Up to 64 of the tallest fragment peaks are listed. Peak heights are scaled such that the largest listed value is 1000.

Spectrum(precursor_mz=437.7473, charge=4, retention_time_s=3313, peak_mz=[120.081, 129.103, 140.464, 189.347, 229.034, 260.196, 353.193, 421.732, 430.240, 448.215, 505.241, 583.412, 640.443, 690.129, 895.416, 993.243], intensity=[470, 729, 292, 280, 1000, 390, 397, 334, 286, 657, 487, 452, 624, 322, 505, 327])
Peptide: KHNELTGDNVGPLILK
Confidence: fairly high
Close rivals: none close
Modified residues: none | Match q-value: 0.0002 | Protein: CDGSH iron-sulfur domain-containing protein 2 (CISD2, Q8N5K1)
Marked peaks:
260.196	y2
583.412	y5
640.443	y6
895.416	b8
448.215	b8 2+
505.241	b9 2+
129.103	y1-H2O
353.193	b6-H2O 2+

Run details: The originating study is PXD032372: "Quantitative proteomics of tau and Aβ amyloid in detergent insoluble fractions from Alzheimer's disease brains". The sample was obtained from Homo sapiens. Recorded for this sample: material: frontal cortex; clinical group: Alzheimer's disease. Digestion protease: Lys-N. Spectra were acquired by HCD fragmentation; the instrument was Orbitrap Eclipse.